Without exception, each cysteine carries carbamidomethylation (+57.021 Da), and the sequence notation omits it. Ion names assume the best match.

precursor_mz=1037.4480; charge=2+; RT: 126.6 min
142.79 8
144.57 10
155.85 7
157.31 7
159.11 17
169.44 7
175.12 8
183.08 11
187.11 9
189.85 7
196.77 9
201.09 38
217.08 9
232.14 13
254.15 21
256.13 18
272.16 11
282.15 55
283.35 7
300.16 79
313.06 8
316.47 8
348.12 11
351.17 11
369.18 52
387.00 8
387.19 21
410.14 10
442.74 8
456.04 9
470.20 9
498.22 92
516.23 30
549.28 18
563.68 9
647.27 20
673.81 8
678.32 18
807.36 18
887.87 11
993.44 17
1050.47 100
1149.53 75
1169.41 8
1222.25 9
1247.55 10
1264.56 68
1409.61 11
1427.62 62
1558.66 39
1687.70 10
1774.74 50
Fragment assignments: 549.28 = y4, 678.32 = y5 +E, 807.36 = y6 +E, 993.44 = y7 +W, 1050.47 = y8 +G, 1149.53 = y9 +V, 1264.56 = y10 +D, 1427.62 = y11 +Y, 1558.66 = y12 +M, 1687.70 = y13 +E, 1774.74 = y14 +S, 887.87 = y14^2, 201.09 = b2 +[+42.0106]-AS, 300.16 = b3 +V, 387.19 = b4 +S, 516.23 = b5 +E, 647.27 = b6 +M, 1409.61 = y11-H2O, 183.08 = b2-H2O, 282.15 = b3-H2O, 369.18 = b4-H2O, 498.22 = b5-H2O, 272.16 = a3, 159.11 = internal SV-CO, 187.11 = internal SV, 217.08 = internal SE, 348.12 = internal SEM, 410.14 = internal MYD
Best candidate: [+42.0106]-ASVSEMYDVGWEEMRDK (confident, 99%)
PTMs: acetylation on the N-terminus
Elemental formula: C88H132N22O32S2
Mass error: -0.2 ppm
Explained intensity: 81%
Observed mass: 2072.881 Da
Order not shown by the fragments: A1-S2, M14-K17

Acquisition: Sample organism: Dicentrarchus labrax. Sample details: material: liver; time: 85 days of feeding. Cleaved with trypsin. The measurements were made on Q Exactive.